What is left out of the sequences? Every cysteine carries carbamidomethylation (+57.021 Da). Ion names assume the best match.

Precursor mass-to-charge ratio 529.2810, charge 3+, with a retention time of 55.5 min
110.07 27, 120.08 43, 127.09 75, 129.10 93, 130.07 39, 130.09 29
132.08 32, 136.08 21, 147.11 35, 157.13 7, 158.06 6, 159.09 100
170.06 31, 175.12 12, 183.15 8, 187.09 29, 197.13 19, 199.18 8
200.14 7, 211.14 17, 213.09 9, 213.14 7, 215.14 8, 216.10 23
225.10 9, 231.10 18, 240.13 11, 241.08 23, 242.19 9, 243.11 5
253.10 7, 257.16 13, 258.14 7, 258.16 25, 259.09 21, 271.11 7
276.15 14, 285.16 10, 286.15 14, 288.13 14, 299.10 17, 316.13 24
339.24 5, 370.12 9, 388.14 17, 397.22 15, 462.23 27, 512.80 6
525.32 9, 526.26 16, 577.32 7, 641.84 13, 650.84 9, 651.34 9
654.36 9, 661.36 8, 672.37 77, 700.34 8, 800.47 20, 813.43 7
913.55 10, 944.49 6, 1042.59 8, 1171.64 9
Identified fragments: 147.11: y1 +K, 276.15: y2 +E, 462.23: y3 +W, 672.37: y5 +PL, 800.47: y6 +K, 913.55: y7 +I, 1042.59: y8 +E, 1171.64: y9 +E, 650.84: y10 2+ +E, 286.15: b2 +VW, 129.10: y1-H2O, 130.09: y1-NH3, 654.36: y5-H2O, 512.80: y8-H2O 2+, 577.32: y9-H2O 2+, 641.84: y10-H2O 2+, 339.24: int IKP, 370.12: int EEE-H2O, 388.14: int EEE, 397.22: int PLW, 525.32: int KPLW, 526.26: int PLWE, 159.09: imm(W), 651.34: y10 2+ isotope
Leading candidate: VWEEEIKPLWEK
How sure: high
Modified residues: none
Calculated monoisotopic mass: 1584.8188 Da
Cleavages seen: 9 of 11
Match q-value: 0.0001
Protein match: Thiol:disulfide interchange protein DsbE (dsbE, P0AA87)
Protein positions: 167-178
Organism: Escherichia coli
Precursor neutral mass: 1584.821 Da

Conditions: This one is from Escherichia coli. The peptides come from proteins digested with trypsin. Acquired on Q Exactive with HCD.